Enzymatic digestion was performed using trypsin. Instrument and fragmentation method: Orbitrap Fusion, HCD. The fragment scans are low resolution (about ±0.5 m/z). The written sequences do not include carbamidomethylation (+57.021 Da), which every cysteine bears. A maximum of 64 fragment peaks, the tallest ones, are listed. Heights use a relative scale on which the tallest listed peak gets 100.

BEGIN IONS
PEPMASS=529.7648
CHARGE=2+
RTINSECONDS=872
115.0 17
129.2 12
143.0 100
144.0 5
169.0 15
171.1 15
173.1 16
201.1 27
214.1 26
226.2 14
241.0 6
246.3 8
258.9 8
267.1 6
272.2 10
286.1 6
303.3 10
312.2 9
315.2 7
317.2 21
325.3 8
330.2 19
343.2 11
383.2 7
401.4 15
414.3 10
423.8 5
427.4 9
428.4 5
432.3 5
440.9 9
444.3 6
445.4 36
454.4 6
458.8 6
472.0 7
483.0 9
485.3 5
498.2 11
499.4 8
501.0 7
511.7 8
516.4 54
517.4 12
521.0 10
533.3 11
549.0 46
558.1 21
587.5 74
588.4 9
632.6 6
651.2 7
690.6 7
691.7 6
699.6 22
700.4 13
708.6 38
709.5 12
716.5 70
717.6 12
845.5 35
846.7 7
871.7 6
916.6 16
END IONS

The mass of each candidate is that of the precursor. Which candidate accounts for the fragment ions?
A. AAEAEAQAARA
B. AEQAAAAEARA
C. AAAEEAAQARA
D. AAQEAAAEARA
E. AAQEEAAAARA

C, that is, AAAEEAAQARA. Series b and y, matched ions: 13 for A, 8 for B, 15 for C, 10 for D and 7 for E.

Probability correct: 0.99
Fragment annotation: 143.0 [b2], 214.1 [b3], 246.3 [y2], 258.9 [y5++], 315.2 [a4], 317.2 [y3], 325.3 [b4-H2O], 343.2 [b4], 427.4 [y4-H2O], 444.3 [a5], 445.4 [y4], 454.4 [b5-H2O], 458.8 [y9++], 516.4 [y5], 517.4 [y5 iso1], 521.0 [prec-H2O++], 587.5 [y6], 588.4 [y6 iso1], 716.5 [y7], 717.6 [y7 iso1], 845.5 [y8], 846.7 [y8 iso1], 916.6 [y9]